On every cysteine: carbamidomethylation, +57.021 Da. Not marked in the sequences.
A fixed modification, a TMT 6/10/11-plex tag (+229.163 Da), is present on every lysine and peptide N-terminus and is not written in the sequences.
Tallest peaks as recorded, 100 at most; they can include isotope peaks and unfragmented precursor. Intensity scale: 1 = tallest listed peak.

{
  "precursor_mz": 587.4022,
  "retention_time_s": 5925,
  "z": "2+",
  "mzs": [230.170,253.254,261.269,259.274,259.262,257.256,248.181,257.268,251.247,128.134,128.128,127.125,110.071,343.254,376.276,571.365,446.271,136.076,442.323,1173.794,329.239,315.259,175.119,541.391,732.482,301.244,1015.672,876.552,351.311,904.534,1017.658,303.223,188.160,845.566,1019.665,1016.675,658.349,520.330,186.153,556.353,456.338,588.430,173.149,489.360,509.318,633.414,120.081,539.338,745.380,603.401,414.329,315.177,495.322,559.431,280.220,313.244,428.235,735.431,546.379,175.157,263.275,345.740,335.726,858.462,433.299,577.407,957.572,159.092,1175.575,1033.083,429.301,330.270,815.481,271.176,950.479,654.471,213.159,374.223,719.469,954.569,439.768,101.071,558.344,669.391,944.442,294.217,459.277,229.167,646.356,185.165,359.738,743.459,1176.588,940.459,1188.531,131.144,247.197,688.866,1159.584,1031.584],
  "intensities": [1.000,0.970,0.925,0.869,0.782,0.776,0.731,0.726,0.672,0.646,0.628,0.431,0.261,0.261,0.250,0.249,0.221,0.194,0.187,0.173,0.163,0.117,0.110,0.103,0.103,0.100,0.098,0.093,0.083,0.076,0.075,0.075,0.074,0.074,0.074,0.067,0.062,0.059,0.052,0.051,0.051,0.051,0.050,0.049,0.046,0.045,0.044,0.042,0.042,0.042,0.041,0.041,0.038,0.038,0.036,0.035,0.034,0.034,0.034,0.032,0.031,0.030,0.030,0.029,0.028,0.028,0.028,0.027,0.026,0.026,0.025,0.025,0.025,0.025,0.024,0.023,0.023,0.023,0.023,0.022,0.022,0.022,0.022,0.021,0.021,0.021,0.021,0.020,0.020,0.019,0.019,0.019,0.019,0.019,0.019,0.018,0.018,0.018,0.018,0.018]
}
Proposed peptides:
1. VIVLSGK [45%]
2. VLVLSGK [45%]
Measured neutral mass: 1172.790 Da
Identified fragments (top candidate):
376.276 y1
433.299 y2
520.330 y3
633.414 y4
732.482 y5
845.566 y6
329.239 b1
442.323 b2
541.391 b3
654.471 b4
301.244 a1
414.329 a2
1173.794 prec
230.170 tag ion
127.125 reporter
128.128 reporter
128.134 reporter
131.144 reporter

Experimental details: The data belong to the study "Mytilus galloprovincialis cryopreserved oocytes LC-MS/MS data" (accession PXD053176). Source species: Mytilus galloprovincialis. Recorded for this sample: material: oocytes; multiplexed conditions: seawater control, DMSO 1.5 M, ethylene glycol 1.5 M, each cryoprotectant with flash freezing or monitored slow freezing; fraction: 8. Digest: trypsin. The instrument was LTQ Orbitrap Elite.